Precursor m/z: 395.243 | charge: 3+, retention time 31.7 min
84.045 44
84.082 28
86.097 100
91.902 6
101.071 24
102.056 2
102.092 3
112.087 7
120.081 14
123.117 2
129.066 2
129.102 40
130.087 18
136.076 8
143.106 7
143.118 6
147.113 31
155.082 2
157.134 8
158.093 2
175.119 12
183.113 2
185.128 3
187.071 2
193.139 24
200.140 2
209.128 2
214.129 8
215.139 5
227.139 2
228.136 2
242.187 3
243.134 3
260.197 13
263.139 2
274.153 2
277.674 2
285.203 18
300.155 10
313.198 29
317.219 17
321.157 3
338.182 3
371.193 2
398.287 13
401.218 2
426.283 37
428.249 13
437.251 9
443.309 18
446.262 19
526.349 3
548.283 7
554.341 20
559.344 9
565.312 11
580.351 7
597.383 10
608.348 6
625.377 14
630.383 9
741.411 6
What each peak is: y1 +K 147.113, y2 +L 260.197, y3 +G 317.219, y4 +E 446.262, y5 +L 559.344, y6 +A 630.383, b1 +(+57.02)-R 214.129, b2 +V 313.198, b3 +L 426.283, b4 +Q 554.341, b4 2+ 277.674, b5 +A 625.377, y1-H2O 129.102, y1-NH3 130.087, y2-H2O 242.187, y4-H2O 428.249, y7-NH3 741.411, b5-NH3 608.348, a2 285.203, a3 398.287, a4 526.349, a5 597.383, internal-AL-CO 157.134, internal-AL 185.128, internal-EG 187.071, internal-LE-CO 215.139, internal-LE 243.134, internal-LEG 300.155, internal-ALEG 371.193, immonium E-H2O 84.045, immonium K-NH3 84.082, immonium L/I 86.097, immonium Q 101.071, immonium E 102.056, immonium R-NH3 112.087
Putative peptide: (+57.02)-RVLQALEGLK
Match confidence: very likely, 90%
Mods: carbamidomethylation on the N-terminus
Elemental formula: C52H94N16O15
Intensity explained: 78%
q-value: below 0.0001
Protein: Small ribosomal subunit protein eS19 (RPS19, P39019)
Organism: Homo sapiens
Order not fixed by the main ion series: none

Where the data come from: Sampled organism(s): Homo sapiens. Sample details: strain: HEK293T; material: cells; treatment: paclitaxel (mitotic arrest); time: mitosis; medium: DMEM with 10% fetal bovine serum; extract: anti-FLAG immunoprecipitation, in-gel digest. The protease here was trypsin. The instrument was Q Exactive HF, and the fragmentation method was HCD.